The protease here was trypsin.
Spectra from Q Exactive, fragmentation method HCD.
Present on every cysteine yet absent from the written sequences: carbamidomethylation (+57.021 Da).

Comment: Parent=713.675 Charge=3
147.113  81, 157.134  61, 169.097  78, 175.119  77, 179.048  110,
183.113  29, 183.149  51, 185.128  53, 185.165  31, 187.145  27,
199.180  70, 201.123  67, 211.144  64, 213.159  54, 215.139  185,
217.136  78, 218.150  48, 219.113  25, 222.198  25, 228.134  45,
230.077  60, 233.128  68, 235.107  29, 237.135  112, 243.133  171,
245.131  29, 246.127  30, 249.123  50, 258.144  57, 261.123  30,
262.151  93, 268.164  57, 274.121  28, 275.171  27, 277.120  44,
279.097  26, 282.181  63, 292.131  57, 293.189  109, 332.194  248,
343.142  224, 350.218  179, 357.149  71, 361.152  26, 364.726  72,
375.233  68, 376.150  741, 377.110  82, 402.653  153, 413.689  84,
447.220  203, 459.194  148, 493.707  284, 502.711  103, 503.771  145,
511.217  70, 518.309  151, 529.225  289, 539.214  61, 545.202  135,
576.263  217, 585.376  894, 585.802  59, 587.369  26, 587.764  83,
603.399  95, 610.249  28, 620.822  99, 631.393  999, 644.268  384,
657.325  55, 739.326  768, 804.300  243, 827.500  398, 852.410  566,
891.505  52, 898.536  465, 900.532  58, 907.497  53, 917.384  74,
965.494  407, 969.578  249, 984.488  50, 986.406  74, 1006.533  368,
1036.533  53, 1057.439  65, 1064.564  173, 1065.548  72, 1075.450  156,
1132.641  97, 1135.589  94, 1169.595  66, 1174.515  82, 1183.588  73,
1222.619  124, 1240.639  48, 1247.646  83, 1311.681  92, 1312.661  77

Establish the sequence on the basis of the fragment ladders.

Converting the precursor at m/z 713.675 (3+) to neutral mass gives 2138.003 Da.

The y ions, taken from the C-terminus, build up from water plus a proton (19.018):
y1 147.113: +128.095 = K
y2 218.150: +71.037 = A
y3 275.171: +57.021 = G
y4 332.194: +57.023 = G
y5 447.220: +115.026 = D
y6 576.263: +129.043 = E
y7 739.326: +163.063 = Y
y8 852.410: +113.084 = L/I
y9 965.494: +113.084 = L/I
y10 1064.564: +99.070 = V
y11 1135.589: +71.025 = A
y12 1222.619: +87.030 = S
Between the last y ion and the whole peptide (MH+): 916.39 = a gap, not read here

Start at 1.007 (a proton) and follow the b series from the N-terminus:
b? 377.110: +376.103 = a gap, not read here
b? 545.202: +168.092 = maybe A + P; order not shown
b? 644.268: +99.066 = V
b? 804.300: +160.032 = C(+57.02)
b? 917.384: +113.084 = L/I
b? 1075.450: +158.066 = maybe A + S, or G + T; order not shown
b? 1174.515: +99.065 = V

Reading, N- to C-terminus: <gap 376.103><gap 168.092>VCLSAVLLYEDGGAK (unresolved stretches are given as masses). Leu and Ile weigh the same, so both are written L.

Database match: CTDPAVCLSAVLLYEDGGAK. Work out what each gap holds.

C(+57.02)TD accounts for the 376.103 gap (calc. 376.105).
PA accounts for the 168.092 gap (calc. 168.090).
Its calculated mass is 2138.002 Da, and the precursor gives 2138.003.

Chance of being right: 99%
Explained peaks: y1 147.113, y2 218.150, y3 275.171, y4 332.194, y5 447.220, y6 576.263, y7 739.326, y8 852.410, y9 965.494, y10 1064.564, y11 1135.589, y12 1222.619, b3 377.110, b5 545.202, b6 644.268, b7 804.300, b8 917.384, b10 1075.450, b11 1174.515, y2-NH3 201.123, y3-NH3 258.144, b9-H2O 986.406, b10-H2O 1057.439, DGG internal 230.077, PAV internal 268.164, CLS-H2O internal 343.142, CLS internal 361.152
Likely also present: HVLPALPYDYAALEPIISR, charge 3, m/z 713.39; its peaks: y1 175.119, b2 237.135, y2 262.151, b3 350.218, y3 375.233, b5 518.309, b6 631.393, y7 827.500, b8 891.505, y8 898.536, y9 969.578, b9 1006.533, y10 1132.641, b10 1169.595, b11 1240.639